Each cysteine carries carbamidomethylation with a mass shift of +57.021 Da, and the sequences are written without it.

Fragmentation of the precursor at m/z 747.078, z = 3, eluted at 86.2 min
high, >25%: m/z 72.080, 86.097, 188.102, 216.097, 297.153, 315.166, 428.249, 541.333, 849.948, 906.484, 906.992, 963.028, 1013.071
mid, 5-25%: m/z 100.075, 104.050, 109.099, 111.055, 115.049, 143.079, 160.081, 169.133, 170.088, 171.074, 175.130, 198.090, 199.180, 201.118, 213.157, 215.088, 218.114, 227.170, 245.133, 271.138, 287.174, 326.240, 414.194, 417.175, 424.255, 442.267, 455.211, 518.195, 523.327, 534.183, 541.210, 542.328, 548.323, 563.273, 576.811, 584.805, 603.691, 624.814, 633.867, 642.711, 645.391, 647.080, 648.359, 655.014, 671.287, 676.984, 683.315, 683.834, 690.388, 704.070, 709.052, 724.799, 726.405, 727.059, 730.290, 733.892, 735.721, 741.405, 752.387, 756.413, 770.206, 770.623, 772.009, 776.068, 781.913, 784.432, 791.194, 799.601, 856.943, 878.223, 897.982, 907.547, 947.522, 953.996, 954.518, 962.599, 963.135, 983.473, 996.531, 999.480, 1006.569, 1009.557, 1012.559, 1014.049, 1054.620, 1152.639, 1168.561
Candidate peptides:
* NTVIIMTSNLGAEHLLAGLSGK (90%)
Molecular formula: C97H167N27O31S; From protein: Chaperone protein (L484_004713, W9RSC3); Protein positions: 712-733
Annotated peaks: 645.391 y7; 1152.639 y12; 690.388 y14^2; 733.892 y15^2; 784.432 y16^2; 849.948 y17^2; 906.484 y18^2; 963.028 y19^2; 1012.559 y20^2; 216.097 b2; 315.166 b3; 428.249 b4; 541.333 b5; 1006.569 y10-H2O; 897.982 y18-NH3^2; 954.518 y19-NH3^2; 198.090 b2-H2O; 297.153 b3-H2O; 523.327 b5-H2O; 188.102 a2; 287.174 a3; 741.405 prec-NH3^3; 213.157 internal VI; 245.133 internal IM; 326.240 internal VII; 72.080 imm V; 86.097 imm L/I; 104.050 imm M; 906.992 y18^2 M+1

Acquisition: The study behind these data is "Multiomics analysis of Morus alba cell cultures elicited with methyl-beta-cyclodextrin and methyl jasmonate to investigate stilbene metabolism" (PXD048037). The specimen is from Morus alba. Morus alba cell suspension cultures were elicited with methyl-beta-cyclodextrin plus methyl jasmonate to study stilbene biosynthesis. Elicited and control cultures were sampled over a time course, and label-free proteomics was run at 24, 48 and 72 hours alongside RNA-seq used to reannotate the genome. Recorded for this sample: material: suspension culture cells; extract: total protein, phenol extraction, tryptic digest; treatment: control (unelicited); time: 24 h. Proteolysis: trypsin. Instrument: 6550 iFunnel Q-TOF LC/MS (fragmentation by CID).